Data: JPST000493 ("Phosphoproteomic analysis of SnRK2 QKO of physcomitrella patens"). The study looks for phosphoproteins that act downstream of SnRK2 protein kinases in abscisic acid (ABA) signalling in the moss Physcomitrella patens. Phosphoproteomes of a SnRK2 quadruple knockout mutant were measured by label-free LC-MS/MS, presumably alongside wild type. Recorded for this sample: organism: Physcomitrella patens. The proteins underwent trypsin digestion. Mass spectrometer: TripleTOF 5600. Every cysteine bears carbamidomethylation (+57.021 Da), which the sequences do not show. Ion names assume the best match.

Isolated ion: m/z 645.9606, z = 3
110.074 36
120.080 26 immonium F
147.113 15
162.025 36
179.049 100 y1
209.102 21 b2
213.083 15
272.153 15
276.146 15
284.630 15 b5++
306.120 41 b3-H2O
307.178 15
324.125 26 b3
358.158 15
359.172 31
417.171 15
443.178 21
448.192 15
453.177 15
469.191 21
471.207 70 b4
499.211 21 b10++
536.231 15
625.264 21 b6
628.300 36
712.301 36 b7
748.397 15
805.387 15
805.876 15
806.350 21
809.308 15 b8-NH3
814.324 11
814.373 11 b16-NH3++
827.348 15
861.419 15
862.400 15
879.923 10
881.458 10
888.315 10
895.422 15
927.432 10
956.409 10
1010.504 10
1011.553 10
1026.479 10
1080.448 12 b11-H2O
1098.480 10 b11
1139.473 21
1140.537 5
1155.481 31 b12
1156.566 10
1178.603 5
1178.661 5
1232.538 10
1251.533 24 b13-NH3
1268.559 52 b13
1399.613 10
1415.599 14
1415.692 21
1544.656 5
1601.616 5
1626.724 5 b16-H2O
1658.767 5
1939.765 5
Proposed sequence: HADFPGSNNGTGLFQTIC
Conf.: firm, 99%
Modifications: only the fixed ones
Calculated mass: 1934.8581 Da
Precursor error: +1.0 ppm
Backbone bonds with an ion: 11 of 17
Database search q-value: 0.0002
Observed mass: 1934.860 Da
Cleavage: one end was not made by the enzyme
Order not shown by the fragments: H1-A2, N8-G10, F14-I17